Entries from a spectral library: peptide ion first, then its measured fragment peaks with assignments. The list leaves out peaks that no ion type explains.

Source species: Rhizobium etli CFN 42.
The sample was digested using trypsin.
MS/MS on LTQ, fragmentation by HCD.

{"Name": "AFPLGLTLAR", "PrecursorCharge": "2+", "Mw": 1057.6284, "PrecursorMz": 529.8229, "ms2": [[630.3964, 100, "y(6)"], [420.7707, 88, "y(8)++"], [840.5336, 65, "y(8)"], [743.4796, 41, "y(7)"], [191.1188, 36, "a(2)"], [120.0815, 28, "immonium F"], [175.1199, 18, "y(1)"], [460.2899, 15, "y(4)"], [219.1139, 10, "b(2)"], [268.1670, 9, "int(PLG)"], [573.3741, 6, "y(5)"], [316.1682, 4, "b(3)"]]}
Estimated confidence: very high